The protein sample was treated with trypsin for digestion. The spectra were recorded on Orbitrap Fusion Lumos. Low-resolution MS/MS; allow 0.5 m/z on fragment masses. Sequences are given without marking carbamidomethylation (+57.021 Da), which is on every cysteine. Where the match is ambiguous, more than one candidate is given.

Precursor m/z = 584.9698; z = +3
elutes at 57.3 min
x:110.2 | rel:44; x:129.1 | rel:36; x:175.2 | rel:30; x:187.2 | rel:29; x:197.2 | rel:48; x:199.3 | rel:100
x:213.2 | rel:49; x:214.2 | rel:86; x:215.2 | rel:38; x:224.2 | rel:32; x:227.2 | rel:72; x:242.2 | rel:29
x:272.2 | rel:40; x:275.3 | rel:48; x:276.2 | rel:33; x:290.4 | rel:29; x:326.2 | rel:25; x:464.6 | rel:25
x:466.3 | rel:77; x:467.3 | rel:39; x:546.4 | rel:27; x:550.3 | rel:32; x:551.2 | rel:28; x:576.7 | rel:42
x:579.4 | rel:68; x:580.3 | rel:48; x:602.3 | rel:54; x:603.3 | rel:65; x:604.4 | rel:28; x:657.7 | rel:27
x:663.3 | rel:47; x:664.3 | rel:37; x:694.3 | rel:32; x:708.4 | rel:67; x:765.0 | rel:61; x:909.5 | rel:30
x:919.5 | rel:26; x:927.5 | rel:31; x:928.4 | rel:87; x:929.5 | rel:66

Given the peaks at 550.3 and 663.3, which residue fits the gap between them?
The step is 113.0; leucine or isoleucine (L/I) has residue mass 113.1 and matches it.

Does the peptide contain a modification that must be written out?
No modifications to list.

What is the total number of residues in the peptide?
It has 15 residues.

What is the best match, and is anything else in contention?
HHFQLPEDGIIGHPR (99%)

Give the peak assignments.
175.2 y1
272.2 y2
466.3 y4
579.4 y5
290.4 y5 2+
602.3 y11 2+
275.3 b2
550.3 b4
663.3 b5
326.2 y9-H2O 3+ or y9-NH3 3+
657.7 y12-H2O 2+ or y12-NH3 2+
110.2 imm(H)

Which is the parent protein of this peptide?
Putative DNA-directed RNA polymerase beta subunit 5 (SPN3US_0241, G5DEY4), residues 68 to 82.

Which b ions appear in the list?
b2, b4 and b5.